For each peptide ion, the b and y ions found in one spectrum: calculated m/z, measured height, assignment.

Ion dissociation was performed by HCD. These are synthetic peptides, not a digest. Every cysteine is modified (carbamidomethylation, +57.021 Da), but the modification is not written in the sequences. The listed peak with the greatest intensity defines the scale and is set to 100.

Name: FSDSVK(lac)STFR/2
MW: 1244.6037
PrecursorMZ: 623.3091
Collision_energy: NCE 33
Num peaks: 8
175.119 60 y1+
235.108 42 b2+
510.267 52 y4+
710.383 100 y5+
809.452 34 y6+
896.484 47 y7+
1011.511 75 y8+
1098.543 56 y9+

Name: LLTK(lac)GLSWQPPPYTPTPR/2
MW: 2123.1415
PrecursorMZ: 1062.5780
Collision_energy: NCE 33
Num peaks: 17
175.119 2 y1+
227.175 4 b2+
272.172 2 y2+
328.223 1 b3+
470.272 6 y4+
571.320 5 y5+
585.361 3 b5+
698.445 1 b6+
785.477 2 b7+
831.436 5 y7+
928.489 11 y8+
1025.542 100 y9+
1153.600 13 y10+
1339.679 11 y11+
1426.711 18 y12+
1539.795 5 y13+
1596.817 10 y14+

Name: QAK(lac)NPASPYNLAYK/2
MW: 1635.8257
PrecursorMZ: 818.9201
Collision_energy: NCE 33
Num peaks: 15
147.113 37 y1+
200.103 12 b2+
310.176 19 y2+
381.213 14 y3+
400.219 44 b3+
494.297 6 y4+
562.293 7 y10++
608.340 12 y5+
619.314 7 y11++
868.456 48 y7+
955.488 35 y8+
1026.526 9 y9+
1123.578 100 y10+
1237.621 15 y11+
1437.737 11 y12+

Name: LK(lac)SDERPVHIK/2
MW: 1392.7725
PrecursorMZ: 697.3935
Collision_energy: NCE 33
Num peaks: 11
147.113 100 y1+
260.197 19 y2+
314.207 19 b2+
516.266 33 b4+
567.799 67 b9++
624.341 30 b10++
801.410 24 b6+
878.521 27 y7+
997.531 43 b8+
1080.580 53 y9+
1134.590 43 b9+

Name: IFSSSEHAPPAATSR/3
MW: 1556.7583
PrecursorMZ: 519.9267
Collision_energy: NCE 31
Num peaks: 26
175.119 25 y1+
261.160 20 b2+
262.151 4 y2+
301.666 10 y6++
348.192 2 b3+
350.193 21 y7++
363.199 1 y3+
385.711 1 y8++
394.682 1 b7++
430.201 1 b8++
434.236 7 y4+
435.224 4 b4+
454.241 30 y9++
505.273 6 y5+
518.762 1 y10++
562.772 1 b11++
602.326 20 y6+
605.794 7 y12++
649.310 47 y13++
692.331 1 b14++
699.378 100 y7+
722.844 31 y14++
770.416 24 y8+
907.474 5 y9+
1036.517 1 y10+
1123.549 1 y11+

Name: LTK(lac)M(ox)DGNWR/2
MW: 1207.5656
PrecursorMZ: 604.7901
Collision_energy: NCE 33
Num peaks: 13
175.119 73 y1+
215.139 22 b2+
339.162 4 b5++
361.198 12 y2+
415.255 6 b3+
475.241 7 y3+
497.724 70 y7++
532.263 59 y4+
548.248 29 y8++
647.290 75 y5+
794.325 100 y6+
994.441 62 y7+
1095.489 24 y8+

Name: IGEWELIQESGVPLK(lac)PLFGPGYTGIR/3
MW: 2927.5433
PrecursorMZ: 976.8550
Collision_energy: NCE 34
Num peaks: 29
171.113 1 b2+
175.119 5 y1+
288.203 1 y2+
300.155 3 b3+
345.224 1 y3+
382.208 2 y7++
446.272 2 y4+
486.235 1 b4+
589.322 3 y11++
615.277 10 b5+
666.357 1 y6+
689.380 3 y12++
728.361 13 b6+
763.410 15 y7+
794.448 2 y14++
820.431 28 y8+
841.445 7 b7+
967.500 25 y9+
969.504 5 b8+
1080.584 6 y10+
1098.547 4 b9+
1160.615 4 b21++
1177.636 100 y11+
1242.600 4 b11+
1341.668 6 b12+
1377.723 3 b25++
1377.753 3 y12+
1490.837 2 y13+
1587.889 10 y14+

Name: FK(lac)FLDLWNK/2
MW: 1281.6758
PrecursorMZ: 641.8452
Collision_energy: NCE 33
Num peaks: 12
147.113 16 y1+
261.156 41 y2+
348.192 74 b2+
447.235 44 y3+
495.260 19 b3+
560.319 28 y4+
568.311 3 y8++
675.346 37 y5+
723.371 6 b5+
788.430 29 y6+
935.499 100 y7+
1135.615 10 y8+